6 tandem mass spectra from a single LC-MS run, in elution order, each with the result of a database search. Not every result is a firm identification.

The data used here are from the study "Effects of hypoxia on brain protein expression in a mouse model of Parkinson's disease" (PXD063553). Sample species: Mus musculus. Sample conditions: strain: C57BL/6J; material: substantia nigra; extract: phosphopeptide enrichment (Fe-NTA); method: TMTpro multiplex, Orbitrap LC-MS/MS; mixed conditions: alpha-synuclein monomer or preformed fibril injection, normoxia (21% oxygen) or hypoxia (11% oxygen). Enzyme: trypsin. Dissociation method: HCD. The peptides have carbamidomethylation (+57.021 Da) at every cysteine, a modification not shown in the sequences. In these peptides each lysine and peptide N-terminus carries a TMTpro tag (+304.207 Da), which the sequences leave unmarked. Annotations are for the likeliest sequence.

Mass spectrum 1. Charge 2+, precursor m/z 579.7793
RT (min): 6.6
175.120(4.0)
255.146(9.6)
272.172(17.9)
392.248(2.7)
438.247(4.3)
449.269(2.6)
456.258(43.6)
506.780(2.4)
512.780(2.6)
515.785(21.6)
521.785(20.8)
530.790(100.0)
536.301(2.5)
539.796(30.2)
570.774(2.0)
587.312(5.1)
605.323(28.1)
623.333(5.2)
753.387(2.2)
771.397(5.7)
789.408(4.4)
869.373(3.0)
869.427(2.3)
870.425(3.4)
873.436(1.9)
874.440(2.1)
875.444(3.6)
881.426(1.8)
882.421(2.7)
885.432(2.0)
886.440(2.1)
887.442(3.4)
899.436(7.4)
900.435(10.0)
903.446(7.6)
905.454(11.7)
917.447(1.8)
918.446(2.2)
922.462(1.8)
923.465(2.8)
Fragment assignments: y1 175.120; y2-NH3 255.146; y2 272.172; b1 392.248; y4-H2O 438.247; b2 449.269; y4 456.258; precursor-H3PO4(2+) 530.790; b3 536.301; precursor-H2O(2+) 570.774; b4-H3PO4 605.323; b6-H3PO4 789.408; b6-H2O 869.373
Possible peptides:
1. SGSS[Phospho]PSPR	toss-up, 55%
2. SGSSPS[Phospho]PR	toss-up, 45%
Protein: Anion exchange protein 3 (Slc4a3, P16283); Measured neutral mass: 1157.544 Da

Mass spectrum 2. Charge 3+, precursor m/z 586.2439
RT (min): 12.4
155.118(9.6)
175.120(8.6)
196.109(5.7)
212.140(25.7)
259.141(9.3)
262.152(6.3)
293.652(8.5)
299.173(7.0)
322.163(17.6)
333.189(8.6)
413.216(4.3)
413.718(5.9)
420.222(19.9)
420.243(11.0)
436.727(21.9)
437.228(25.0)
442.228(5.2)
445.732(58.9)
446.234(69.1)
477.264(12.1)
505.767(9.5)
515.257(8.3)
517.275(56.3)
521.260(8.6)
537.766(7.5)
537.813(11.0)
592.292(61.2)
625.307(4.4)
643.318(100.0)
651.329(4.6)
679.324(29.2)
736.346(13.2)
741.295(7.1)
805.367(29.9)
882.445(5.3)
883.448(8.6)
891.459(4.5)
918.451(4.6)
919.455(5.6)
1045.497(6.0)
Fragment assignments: y1 175.120; y5(2+) 259.141; y2 262.152; y6-H3PO4(2+) 293.652; y7-H3PO4(2+) 322.163; y3 333.189; y4 420.222; b1 420.243; b2 477.264; y5 517.275; b3 592.292; y7-H3PO4 643.318; a4 651.329; b4 679.324; b5 736.346; y7 741.295; b6-H3PO4 805.367; b7-H3PO4 918.451
Possible peptides:
1. DGDSGS[Phospho]LGS[Phospho]PSASR	near certain, 99%
Error: +3.4 ppm; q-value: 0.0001; Protein: Sphingomyelin phosphodiesterase 3 (Smpd3, Q9JJY3); Measured neutral mass: 1755.710 Da

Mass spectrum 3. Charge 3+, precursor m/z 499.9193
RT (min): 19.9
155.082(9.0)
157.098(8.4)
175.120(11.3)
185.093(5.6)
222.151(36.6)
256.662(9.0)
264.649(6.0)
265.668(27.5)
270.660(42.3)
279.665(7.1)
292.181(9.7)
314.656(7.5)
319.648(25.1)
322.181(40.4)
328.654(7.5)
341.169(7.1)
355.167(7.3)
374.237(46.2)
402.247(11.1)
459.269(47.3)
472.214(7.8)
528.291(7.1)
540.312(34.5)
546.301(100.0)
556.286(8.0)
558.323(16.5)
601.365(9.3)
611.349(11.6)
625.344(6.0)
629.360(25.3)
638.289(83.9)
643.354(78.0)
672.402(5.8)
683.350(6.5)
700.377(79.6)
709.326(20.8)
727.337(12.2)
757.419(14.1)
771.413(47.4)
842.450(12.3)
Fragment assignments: int GP 155.082; int PS-CO 157.098; y1 175.120; int PS 185.093; y6-H2O(2+) 264.649; y7(2+) 322.181; y4 402.247; y5 459.269; b1 472.214; y6-H2O 528.291; y6 546.301; b3-H3PO4 558.323; y7-H2O 625.344; b4-H3PO4 629.360; b3-H2O 638.289; y7 643.354; y8-NH3 683.350; y8 700.377; b4-H2O 709.326; b4 727.337; b6-H3PO4 757.419; y9 771.413; y10 842.450
Possible peptides:
1. S[Phospho]PSAAGPSGGGLR	near certain, 99%
Error: +3.4 ppm; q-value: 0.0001; Protein: Sphingosine 1-phosphate receptor 5 (S1pr5, Q91X56); Measured neutral mass: 1496.736 Da

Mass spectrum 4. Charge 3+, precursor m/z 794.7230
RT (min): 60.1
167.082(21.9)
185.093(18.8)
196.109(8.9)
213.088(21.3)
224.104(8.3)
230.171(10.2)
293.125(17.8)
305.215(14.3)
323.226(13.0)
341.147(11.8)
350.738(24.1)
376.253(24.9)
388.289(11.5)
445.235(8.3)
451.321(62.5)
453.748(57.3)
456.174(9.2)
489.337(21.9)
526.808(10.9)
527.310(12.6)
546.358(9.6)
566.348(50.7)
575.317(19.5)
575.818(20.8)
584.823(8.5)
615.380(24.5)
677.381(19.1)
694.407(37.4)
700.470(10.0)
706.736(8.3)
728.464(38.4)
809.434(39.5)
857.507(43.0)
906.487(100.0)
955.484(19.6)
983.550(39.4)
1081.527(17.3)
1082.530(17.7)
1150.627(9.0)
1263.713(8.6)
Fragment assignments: int PS-H2O 167.082; int PS 185.093; int PD 213.088; whole tag 305.215; int PDQ 341.147; b1 376.253; y5-NH3(2+) 445.235; y1 451.321; y5(2+) 453.748; int PDQD 456.174; b2 489.337; b3 546.358; y2 566.348; b4-H3PO4 615.380; y3-NH3 677.381; y3 694.407; b5-H3PO4 728.464; y4 809.434; b6-H3PO4 857.507; y5 906.487; b6 955.484; b8-H3PO4 1081.527; b8-H3PO4 iso1 1082.530
Possible peptides:
1. ALGS[Phospho]LEGS[Phospho]PSLPDQDK	very likely, 95%
Error: +2.4 ppm; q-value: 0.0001; Protein: A-kinase anchor protein 12 (Akap12, Q9WTQ5); Measured neutral mass: 2381.147 Da

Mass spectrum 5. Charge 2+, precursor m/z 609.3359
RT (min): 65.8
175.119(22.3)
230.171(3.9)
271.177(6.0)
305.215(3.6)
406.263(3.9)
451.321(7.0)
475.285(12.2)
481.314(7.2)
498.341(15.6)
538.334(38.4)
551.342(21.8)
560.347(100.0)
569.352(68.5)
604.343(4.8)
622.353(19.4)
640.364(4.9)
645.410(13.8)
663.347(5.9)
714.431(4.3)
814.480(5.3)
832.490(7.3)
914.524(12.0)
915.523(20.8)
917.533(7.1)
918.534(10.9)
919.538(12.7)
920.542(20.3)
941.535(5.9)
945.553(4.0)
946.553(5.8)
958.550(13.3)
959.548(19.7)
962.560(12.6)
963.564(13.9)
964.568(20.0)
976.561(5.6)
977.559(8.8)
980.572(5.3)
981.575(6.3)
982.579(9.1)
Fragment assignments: y1 175.119; y2-NH3 271.177; whole tag 305.215; b1 406.263; b2-H3PO4 475.285; y4-NH3 481.314; y4 498.341; precursor-H3PO4(2+) 560.347; b3-H3PO4 622.353; y5 645.410; y6-H3PO4 714.431; b5-H3PO4 832.490
Possible peptides:
1. TS[Phospho]FPLIR	near certain, 98%
Error: +2.5 ppm; Protein: SUN domain-containing ossification factor (Suco, Q8C341); Measured neutral mass: 1216.657 Da

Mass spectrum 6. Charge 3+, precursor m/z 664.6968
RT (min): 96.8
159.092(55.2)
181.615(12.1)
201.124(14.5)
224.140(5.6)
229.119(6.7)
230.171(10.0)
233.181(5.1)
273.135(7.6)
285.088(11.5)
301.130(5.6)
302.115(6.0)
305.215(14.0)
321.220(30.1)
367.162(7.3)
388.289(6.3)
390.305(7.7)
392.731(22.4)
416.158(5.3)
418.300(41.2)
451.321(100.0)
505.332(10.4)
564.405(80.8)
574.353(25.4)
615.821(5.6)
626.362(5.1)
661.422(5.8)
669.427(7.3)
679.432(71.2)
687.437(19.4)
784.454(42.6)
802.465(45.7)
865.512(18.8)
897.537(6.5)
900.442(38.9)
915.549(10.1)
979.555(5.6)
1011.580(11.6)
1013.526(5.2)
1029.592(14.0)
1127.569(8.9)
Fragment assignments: imm W 159.092; int ID-CO 201.124; int ID 229.119; int NW-CO 273.135; int NW 301.130; int WD 302.115; whole tag 305.215; a1 390.305; int NWD 416.158; b1 418.300; y1 451.321; b2 505.332; y2 564.405; b3-H3PO4 574.353; y3-H2O 661.422; y3 679.432; b4-H3PO4 687.437; b5-H3PO4 802.465; y4 865.512; b5 900.442; b6-H3PO4 915.549; y5 979.555; b6 1013.526; b7-H3PO4 1029.592; b7 1127.569
Possible peptides:
1. LSS[Phospho]IDLNWDLK	near certain, 98%
Error: +3.0 ppm; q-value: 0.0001; Protein: F-box only protein 42 (Fbxo42, Q6PDJ6); Measured neutral mass: 1991.069 Da